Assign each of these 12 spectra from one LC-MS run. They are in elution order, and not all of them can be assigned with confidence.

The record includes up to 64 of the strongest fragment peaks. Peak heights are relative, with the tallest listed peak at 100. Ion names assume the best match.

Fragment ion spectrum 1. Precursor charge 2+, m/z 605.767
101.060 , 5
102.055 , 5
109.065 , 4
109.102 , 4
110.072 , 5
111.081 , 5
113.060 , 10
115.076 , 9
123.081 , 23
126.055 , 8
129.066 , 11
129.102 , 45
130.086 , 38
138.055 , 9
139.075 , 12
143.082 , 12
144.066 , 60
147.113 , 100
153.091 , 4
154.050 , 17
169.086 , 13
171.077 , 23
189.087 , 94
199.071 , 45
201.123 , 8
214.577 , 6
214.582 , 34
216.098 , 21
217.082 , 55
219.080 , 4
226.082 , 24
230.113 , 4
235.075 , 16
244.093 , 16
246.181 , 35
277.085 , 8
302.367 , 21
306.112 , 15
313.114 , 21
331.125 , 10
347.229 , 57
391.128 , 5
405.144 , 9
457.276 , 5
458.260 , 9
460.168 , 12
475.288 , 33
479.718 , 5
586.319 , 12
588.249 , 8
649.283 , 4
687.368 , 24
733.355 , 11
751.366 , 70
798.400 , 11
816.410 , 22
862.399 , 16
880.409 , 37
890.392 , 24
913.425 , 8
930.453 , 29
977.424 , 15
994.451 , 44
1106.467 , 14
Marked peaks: 147.11 [y1], 189.09 [a2], 751.37 [y6], 347.23 [y3], 217.08 [b2], 199.07 [b2-H2O], 129.10 [y1-H2O], 994.45 [y8], 130.09 [y1-NH3], 880.41 [y7], 246.18 [y2], 475.29 [y4], 930.45 [y8-CH4SO], 226.08 [int NE-H2O], 687.37 [y6-CH4SO], 816.41 [y7-CH4SO], 313.11 [b3-H2O], 216.10 [int TN], 244.09 [int NE], 862.40 [y7-H2O], 977.42 [y8-NH3], 586.32 [y5-H2O], 460.17 [b4], 733.36 [y6-H2O], 331.13 [b3], 458.26 [y4-NH3], 405.14 [int M[Oxidation]EQ], 277.09 [int EM[Oxidation]], 201.12 [int TV], 457.28 [y4-H2O], 391.13 [int NEM[Oxidation]], 102.06 [imm. E], 230.11 [int QT]
Best match: DTNEM[Oxidation]EQTVK (confidence 0.99)
Intensity explained: 70%
Residues whose order the peaks leave open: D1-T2, M5-E6

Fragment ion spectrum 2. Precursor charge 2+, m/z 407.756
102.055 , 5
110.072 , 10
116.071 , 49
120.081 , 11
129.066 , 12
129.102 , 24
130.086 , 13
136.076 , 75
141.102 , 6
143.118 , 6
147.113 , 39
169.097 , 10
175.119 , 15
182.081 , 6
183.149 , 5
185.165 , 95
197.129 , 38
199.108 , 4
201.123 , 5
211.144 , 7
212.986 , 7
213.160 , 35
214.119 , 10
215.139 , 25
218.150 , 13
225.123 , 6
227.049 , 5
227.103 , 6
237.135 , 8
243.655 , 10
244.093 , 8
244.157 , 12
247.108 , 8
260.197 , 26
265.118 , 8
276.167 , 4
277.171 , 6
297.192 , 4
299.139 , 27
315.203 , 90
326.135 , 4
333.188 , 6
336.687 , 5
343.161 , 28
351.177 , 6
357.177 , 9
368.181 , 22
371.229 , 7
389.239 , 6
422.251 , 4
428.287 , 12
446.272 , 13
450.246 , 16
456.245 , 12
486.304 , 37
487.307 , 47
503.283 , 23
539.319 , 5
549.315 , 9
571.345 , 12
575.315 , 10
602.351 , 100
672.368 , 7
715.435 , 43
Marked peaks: 602.35 [y5], 185.17 [a2], 715.44 [y6], 147.11 [y1], 213.16 [b2], 343.16 [int VNE], 260.20 [y2], 129.10 [y1-H2O], 503.28 [y4], 130.09 [y1-NH3], 456.25 [int LVNE], 357.18 [int NEL], 371.23 [y3-H2O], 389.24 [y3], 102.06 [imm. E]
Best match: VLVNELK (confidence 0.98)
Intensity explained: 39%
Residues whose order the peaks leave open: none

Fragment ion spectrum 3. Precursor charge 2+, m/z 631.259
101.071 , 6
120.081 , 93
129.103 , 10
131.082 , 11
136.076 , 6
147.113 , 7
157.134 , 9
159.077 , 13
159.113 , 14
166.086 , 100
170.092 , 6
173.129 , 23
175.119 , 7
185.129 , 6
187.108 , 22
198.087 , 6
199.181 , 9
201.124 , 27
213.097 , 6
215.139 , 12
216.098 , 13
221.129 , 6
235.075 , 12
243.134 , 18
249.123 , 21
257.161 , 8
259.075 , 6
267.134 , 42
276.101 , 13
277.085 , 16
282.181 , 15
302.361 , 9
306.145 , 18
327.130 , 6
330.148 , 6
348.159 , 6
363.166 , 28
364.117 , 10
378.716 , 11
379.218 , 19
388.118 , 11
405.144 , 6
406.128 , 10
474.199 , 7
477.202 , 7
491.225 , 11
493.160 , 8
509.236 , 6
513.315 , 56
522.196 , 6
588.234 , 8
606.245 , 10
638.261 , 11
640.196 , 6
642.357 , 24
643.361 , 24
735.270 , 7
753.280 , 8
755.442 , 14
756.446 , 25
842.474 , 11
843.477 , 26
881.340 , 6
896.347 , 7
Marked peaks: none
Best match: none found

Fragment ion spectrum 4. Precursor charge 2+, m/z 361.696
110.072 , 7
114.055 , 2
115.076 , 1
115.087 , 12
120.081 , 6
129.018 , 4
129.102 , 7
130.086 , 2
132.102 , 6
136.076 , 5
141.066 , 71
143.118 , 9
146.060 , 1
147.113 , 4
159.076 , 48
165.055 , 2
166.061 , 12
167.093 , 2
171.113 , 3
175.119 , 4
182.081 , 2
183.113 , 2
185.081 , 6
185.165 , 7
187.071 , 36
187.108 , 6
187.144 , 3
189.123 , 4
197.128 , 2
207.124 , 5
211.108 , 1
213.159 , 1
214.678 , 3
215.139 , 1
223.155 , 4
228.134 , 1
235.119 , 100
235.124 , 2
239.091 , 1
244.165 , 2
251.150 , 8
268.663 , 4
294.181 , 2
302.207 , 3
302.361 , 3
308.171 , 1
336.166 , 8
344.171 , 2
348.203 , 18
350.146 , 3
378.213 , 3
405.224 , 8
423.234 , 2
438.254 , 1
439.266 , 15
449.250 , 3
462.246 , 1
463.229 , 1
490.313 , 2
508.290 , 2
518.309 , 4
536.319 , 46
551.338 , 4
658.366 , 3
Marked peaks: none
Best match: unknown

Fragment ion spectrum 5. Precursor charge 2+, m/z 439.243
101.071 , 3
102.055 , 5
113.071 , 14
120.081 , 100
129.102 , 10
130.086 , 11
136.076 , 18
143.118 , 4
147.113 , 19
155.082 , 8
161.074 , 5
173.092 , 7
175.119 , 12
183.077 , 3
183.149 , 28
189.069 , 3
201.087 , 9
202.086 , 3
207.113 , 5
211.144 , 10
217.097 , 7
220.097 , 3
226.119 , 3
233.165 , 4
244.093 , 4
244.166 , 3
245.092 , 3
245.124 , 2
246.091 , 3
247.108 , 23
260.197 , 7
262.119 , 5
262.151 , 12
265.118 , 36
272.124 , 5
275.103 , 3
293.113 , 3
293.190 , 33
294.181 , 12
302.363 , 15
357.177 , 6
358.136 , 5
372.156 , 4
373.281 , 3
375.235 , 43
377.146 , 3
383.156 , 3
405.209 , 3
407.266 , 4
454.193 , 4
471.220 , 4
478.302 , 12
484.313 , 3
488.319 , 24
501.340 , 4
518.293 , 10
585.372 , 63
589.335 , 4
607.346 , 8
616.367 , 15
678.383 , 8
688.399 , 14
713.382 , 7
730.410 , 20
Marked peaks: 120.08 [imm. F], 730.41 [y6], 147.11 [y1], 616.37 [y5], 130.09 [y1-NH3], 129.10 [y1-H2O], 260.20 [y2], 713.38 [y6-NH3], 357.18 [int DQL], 262.12 [b2], 358.14 [int NDQ], 471.22 [int NDQL], 501.34 [y4], 245.09 [b2-NH3], 373.28 [y3], 101.07 [imm. Q], 484.31 [y4-NH3], 377.15 [b3]
Best match: FNDQLLK (confidence 0.95)
Intensity explained: 31%
Residues whose order the peaks leave open: none

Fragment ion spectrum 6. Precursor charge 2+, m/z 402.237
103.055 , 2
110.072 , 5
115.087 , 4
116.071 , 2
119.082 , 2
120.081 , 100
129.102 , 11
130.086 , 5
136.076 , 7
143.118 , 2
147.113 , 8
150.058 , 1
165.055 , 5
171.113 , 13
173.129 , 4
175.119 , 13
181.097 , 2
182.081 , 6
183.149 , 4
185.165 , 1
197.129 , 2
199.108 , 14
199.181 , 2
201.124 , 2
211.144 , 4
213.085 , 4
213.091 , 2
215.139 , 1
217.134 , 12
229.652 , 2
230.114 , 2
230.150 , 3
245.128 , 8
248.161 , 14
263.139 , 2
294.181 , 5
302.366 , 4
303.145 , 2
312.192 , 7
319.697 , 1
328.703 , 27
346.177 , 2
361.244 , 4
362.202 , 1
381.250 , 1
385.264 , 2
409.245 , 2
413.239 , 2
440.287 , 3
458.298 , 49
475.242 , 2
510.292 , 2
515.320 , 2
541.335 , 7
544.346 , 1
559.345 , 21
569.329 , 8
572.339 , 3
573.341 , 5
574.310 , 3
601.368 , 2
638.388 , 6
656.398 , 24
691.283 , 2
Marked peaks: 120.08 [imm. F], 458.30 [y4], 328.70 [y6++], 656.40 [y6], 559.35 [y5], 199.11 [int PT], 248.16 [y2], 171.11 [int PT-CO], 217.13 [a2], 129.10 [y1-H2O], 245.13 [b2], 147.11 [y1], 541.34 [y5-H2O], 312.19 [int TPL], 638.39 [y6-H2O], 130.09 [y1-NH3], 294.18 [int TPL-H2O], 211.14 [int PL], 361.24 [y3], 183.15 [int PL-CO], 440.29 [y4-H2O], 230.15 [y2-H2O], 409.25 [int PTPL], 413.24 [int TPLT], 229.65 [y4++], 510.29 [int PTPLT], 197.13 [int LT-H2O], 346.18 [b3], 181.10 [int PT-H2O], 215.14 [int LT], 319.70 [y6-H2O++]
Best match: FPTPLTK (confidence 0.95)
Intensity explained: 78%
Residues whose order the peaks leave open: none

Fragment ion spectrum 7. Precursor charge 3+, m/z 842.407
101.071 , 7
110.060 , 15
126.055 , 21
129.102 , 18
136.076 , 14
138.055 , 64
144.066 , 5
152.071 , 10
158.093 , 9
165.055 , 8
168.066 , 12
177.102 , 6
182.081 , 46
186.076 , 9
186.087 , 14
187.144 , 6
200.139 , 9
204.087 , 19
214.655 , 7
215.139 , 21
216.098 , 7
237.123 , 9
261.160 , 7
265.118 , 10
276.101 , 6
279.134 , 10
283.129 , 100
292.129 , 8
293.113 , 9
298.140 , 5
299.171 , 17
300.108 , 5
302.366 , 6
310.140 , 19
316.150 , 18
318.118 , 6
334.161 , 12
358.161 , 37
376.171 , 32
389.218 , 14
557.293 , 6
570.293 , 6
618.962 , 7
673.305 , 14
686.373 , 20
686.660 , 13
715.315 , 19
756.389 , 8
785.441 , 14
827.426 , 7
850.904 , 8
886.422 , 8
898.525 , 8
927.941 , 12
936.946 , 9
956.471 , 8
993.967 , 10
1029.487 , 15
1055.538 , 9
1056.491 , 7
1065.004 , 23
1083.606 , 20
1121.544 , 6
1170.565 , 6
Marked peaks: none
Best match: no reliable match

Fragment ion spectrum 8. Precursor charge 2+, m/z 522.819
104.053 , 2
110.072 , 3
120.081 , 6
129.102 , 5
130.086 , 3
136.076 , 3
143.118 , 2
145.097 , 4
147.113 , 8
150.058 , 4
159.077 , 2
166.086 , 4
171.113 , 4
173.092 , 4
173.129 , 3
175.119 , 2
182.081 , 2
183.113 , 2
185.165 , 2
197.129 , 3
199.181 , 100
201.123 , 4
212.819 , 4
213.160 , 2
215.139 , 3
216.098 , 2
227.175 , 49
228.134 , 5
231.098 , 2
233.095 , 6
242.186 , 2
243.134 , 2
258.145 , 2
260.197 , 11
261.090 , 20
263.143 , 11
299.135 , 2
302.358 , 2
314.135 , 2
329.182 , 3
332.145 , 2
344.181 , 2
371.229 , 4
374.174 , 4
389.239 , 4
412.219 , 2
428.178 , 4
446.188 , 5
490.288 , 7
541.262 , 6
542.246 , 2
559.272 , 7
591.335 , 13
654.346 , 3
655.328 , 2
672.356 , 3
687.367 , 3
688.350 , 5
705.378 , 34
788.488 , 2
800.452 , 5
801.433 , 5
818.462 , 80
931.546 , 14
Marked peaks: 199.18 [a2], 818.46 [y7], 227.18 [b2], 705.38 [y6], 931.55 [y8], 591.34 [y5], 260.20 [y2], 147.11 [y1], 490.29 [y4], 129.10 [y1-H2O], 228.13 [int LN], 688.35 [y6-NH3], 446.19 [int NTTE], 800.45 [y7-H2O], 801.43 [y7-NH3], 389.24 [y3], 371.23 [y3-H2O], 130.09 [y1-NH3], 687.37 [y6-H2O], 215.14 [int EI-CO], 329.18 [int LNT], 216.10 [int NT], 243.13 [int EI], 314.14 [int TTE-H2O], 332.15 [int TTE], 242.19 [y2-H2O], 344.18 [int TEI], 231.10 [int TE]
Best match: LLLNTTEIK (confidence 0.99)
Intensity explained: 73%
Residues whose order the peaks leave open: none

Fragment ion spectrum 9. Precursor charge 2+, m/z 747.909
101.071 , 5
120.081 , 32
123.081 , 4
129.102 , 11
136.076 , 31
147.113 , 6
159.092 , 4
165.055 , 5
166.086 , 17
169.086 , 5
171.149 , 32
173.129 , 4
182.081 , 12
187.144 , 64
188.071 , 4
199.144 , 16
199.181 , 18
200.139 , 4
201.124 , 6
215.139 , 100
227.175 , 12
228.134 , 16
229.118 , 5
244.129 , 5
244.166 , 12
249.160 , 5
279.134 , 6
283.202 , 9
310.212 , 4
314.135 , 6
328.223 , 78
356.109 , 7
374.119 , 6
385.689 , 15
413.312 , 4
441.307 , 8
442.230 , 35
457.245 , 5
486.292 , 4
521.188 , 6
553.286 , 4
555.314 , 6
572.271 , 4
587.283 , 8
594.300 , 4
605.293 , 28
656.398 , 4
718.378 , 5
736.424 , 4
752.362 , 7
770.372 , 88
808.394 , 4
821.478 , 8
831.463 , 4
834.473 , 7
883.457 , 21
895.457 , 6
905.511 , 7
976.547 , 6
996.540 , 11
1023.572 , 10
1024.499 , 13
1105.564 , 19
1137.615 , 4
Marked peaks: none
Best match: unassigned

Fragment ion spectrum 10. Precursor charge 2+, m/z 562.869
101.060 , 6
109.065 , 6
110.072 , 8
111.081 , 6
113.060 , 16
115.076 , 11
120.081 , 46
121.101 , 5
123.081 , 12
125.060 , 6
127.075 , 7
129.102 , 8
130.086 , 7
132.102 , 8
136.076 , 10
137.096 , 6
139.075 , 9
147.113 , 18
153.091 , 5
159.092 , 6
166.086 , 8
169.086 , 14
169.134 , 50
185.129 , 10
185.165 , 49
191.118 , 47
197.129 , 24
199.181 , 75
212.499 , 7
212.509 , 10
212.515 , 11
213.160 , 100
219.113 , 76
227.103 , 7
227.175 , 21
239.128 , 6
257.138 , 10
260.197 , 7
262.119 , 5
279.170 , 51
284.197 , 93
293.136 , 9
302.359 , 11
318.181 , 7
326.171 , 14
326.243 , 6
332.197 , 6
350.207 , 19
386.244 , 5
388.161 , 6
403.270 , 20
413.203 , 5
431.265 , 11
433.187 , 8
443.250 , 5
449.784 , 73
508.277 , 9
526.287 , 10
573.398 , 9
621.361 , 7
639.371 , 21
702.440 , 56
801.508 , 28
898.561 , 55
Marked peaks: 199.18 [a2], 449.78 [y8++], 702.44 [y6], 898.56 [y8], 801.51 [y7], 227.18 [b2], 639.37 [b6], 147.11 [y1], 326.17 [int PVE], 526.29 [int PVESI], 573.40 [y5], 129.10 [y1-H2O], 130.09 [y1-NH3], 621.36 [b6-H2O], 260.20 [y2], 413.20 [int PVES], 443.25 [int ESIL]
Best match: LLPVESILIK (confidence 0.98)
Intensity explained: 33%
Residues whose order the peaks leave open: none

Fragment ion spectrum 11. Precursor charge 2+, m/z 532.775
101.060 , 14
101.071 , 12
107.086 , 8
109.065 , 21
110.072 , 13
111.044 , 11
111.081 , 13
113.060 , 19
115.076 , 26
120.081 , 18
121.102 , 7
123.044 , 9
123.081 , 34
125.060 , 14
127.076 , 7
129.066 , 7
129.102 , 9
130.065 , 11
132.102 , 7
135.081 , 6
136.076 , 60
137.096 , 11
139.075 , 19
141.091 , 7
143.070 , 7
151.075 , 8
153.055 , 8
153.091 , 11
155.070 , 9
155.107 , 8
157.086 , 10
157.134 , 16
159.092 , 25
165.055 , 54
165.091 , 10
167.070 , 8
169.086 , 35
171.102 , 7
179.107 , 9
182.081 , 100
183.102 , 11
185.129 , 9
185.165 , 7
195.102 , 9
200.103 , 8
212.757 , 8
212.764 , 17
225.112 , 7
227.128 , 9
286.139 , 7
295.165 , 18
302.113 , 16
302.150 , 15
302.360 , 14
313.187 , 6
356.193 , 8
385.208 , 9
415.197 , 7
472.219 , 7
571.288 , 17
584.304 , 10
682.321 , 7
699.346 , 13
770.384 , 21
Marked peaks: none
Best match: no peptide assigned

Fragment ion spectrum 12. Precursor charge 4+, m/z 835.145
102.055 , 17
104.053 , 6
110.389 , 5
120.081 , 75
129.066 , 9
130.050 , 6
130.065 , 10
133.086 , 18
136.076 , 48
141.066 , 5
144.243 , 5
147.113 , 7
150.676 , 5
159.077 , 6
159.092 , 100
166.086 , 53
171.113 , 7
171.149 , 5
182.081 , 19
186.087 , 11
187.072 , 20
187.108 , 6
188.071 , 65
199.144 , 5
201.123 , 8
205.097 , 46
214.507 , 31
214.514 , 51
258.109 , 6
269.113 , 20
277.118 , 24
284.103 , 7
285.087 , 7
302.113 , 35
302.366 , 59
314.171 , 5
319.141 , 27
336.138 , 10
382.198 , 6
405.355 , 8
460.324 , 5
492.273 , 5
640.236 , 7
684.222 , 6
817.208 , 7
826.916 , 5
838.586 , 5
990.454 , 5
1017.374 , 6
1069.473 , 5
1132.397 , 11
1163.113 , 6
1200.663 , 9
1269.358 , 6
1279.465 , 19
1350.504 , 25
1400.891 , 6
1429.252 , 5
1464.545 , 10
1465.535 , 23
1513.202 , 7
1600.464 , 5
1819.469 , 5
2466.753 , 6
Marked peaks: none
Best match: not identified

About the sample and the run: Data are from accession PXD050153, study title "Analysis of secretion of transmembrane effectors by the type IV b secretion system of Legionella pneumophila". Taxon: Legionella pneumophila. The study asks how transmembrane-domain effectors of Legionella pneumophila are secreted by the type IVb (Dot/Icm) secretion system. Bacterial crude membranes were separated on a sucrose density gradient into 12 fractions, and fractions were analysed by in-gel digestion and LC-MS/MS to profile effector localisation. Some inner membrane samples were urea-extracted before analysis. The proteins had been digested by trypsin. Which instrument and fragmentation? Q Exactive and HCD.